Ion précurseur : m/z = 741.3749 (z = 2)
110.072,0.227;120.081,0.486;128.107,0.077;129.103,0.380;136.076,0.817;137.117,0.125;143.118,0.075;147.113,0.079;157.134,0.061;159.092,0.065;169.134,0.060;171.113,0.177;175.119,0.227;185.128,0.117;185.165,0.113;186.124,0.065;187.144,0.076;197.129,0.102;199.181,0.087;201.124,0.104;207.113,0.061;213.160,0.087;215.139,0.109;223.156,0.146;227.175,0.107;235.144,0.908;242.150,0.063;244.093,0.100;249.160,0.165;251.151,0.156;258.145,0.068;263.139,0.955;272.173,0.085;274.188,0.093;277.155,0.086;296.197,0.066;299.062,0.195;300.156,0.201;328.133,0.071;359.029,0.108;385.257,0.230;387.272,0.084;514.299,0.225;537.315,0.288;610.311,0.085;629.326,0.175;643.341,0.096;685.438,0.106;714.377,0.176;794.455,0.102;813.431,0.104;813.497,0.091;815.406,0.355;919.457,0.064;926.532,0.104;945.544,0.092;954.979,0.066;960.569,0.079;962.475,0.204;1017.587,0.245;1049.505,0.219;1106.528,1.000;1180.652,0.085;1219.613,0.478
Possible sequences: {"VYIGSFWDQ[Deamidated]PLR": "high"}
Theoretical neutral mass: 1480.7351 Da
Explained intensity: 58%
Bond coverage: 9 of 11
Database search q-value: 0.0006
Precursor neutral mass: 1480.735 Da
Peaks accounted for: y1 (175.119) | y3 (385.257) | y4 (514.299) | y5 (629.326) | y6 (815.406) | y7 (962.475) | y8 (1049.505) | y9 (1106.528) | y10 (1219.613) | y10 2+ (610.311) | b2 (263.139) | a2 (235.144) | IG-CO internal (143.118) | IG internal (171.113) | YI-CO internal (249.160) | IGS internal (258.145) | YI internal (277.155) | imm(F) (120.081) | imm(Y) (136.076) | imm(W) (159.092)

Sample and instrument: This one is from Drosophila melanogaster. Experimental condition: strain: S2R+; material: cells; silac mix: Hakai knockdown (heavy) vs lacZ control knockdown (light), forward. Protein cleavage by trypsin. Fragmentation: HCD; instrument: Q Exactive Plus.